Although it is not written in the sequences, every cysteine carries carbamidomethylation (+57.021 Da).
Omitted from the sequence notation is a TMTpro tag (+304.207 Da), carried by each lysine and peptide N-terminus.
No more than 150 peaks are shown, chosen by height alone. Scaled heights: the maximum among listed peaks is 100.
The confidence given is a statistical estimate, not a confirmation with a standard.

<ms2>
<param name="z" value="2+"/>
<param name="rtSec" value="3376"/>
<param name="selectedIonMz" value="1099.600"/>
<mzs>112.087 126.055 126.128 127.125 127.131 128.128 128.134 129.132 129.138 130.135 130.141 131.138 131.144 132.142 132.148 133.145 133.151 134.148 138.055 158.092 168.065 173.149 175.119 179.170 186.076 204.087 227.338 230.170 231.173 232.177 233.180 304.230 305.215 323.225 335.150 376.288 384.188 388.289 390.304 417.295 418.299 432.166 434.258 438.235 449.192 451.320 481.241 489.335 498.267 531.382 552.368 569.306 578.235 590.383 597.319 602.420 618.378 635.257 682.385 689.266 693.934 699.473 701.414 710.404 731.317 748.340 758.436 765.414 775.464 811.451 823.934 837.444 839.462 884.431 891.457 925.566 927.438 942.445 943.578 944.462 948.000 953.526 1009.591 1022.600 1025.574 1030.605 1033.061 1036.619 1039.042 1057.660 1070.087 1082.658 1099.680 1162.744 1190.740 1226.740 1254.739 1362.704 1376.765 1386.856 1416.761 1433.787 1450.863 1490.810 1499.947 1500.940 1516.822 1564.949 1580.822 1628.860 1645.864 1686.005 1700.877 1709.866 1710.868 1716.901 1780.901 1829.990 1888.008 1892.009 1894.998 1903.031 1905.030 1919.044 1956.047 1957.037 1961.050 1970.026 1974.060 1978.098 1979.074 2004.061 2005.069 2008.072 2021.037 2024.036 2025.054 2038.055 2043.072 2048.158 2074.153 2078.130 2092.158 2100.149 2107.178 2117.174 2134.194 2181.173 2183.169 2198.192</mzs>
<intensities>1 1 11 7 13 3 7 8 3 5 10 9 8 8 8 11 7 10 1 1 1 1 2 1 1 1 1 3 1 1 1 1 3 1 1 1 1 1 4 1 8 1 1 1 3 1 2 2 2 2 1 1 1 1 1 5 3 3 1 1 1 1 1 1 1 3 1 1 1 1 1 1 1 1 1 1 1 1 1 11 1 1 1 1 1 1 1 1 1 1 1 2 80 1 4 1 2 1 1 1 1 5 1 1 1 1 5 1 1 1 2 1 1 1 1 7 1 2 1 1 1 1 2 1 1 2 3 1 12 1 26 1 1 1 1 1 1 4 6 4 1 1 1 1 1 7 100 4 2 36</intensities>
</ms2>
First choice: IAEM[Oxidation]GKPVLGENCR (confidence 99%)
Monoisotopic mass: 2197.1844 Da | Share of listed intensity explained: 45% | Cleavages seen: 12 of 13 | Source protein: Sodium/calcium exchanger 2 (Slc8a2, P48768) | Residues: 645-658 | Neutral mass: 2197.185 Da | Order not shown by the fragments: P7-V8
Annotated peaks: imm. R-NH3 112.087, reporter 126.128, reporter 127.125, reporter 127.131, reporter 128.128, reporter 128.134, reporter 129.132, reporter 129.138, reporter 130.135, reporter 130.141, reporter 131.138, reporter 131.144, reporter 132.142, reporter 132.148, reporter 133.145, reporter 133.151, reporter 134.148, y1-NH3 158.092, y1 175.119, cleaved tag 305.215, y2 335.150, a1 390.304, b1 418.299, y3-NH3 432.166, y3 449.192, b2 489.335, y4 578.235, a3 590.383, b3 618.378, y5 635.257, b4-CH4SO 701.414, y6-NH3 731.317, y6 748.340, b5-CH4SO 758.436, b4 765.414, y8-NH3 927.438, y8 944.462, b6-CH4SO 1190.740, a6 1226.740, b6 1254.739, y9 1376.765, b8-CH4SO 1386.856, y10-NH3 1416.761, y10 1433.787, b8 1450.863, b9-CH4SO 1499.947, b9-CH4SO iso1 1500.940, y11-CH4SO 1516.822, y11 1580.822, y12-CH4SO 1645.864, b11-CH4SO 1686.005, y12 1709.866, y12 iso1 1710.868, y13-CH4SO 1716.901, y13 1780.901, parent 2198.192

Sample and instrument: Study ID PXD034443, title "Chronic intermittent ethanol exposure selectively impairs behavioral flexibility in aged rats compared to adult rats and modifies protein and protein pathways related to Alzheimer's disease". The biological source of the sample is Rattus norvegicus. Sample conditions: material: hippocampus; time: young adult (8 weeks old at start); tmt mix: ethanol gavage and water gavage rats; fraction: 5. The proteins had been digested by trypsin. Instrument for these spectra: Q Exactive HF.